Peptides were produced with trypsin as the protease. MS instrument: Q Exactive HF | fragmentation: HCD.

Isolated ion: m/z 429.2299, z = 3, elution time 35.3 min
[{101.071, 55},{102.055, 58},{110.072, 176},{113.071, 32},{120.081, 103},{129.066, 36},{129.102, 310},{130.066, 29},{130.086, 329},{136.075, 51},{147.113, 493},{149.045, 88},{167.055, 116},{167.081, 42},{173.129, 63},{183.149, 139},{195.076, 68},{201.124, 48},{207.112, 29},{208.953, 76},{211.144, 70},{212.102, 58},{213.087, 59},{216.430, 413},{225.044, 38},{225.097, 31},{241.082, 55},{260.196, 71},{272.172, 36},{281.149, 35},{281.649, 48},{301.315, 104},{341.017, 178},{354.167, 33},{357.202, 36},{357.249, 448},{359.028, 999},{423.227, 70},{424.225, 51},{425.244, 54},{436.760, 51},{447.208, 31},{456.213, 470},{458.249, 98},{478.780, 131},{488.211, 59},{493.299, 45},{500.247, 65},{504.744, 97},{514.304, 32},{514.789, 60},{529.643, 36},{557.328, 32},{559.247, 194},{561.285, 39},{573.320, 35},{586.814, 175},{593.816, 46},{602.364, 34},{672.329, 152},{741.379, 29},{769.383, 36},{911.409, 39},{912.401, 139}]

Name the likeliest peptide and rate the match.
QELARDTDPLK, high

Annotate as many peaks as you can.
a1 101.071
imm(E) 102.055
y1-H2O 129.102
y1-NH3 130.086
y1 147.113
b2-NH3 241.082
y2 260.196
b3-NH3 354.167
y3 357.249
parent-H2O+++ 423.227
b8-H2O++ 456.213
y8++ 458.249
int(RDTD) 488.211
b9-H2O++ 504.744
y9++ 514.789
b10-H2O++ 561.285
y5 573.320
b8-NH3 912.401

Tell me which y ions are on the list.
y1, y2, y3, y5, y8 and y9.

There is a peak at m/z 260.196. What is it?
mz=260.196; ion=y2; description=the last 2 residues (LK), charge 1+

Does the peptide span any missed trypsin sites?
Cleavage was missed after R5, for a total of 1.

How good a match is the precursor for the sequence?
Error +0.4 ppm vs. calculated m/z 429.2297.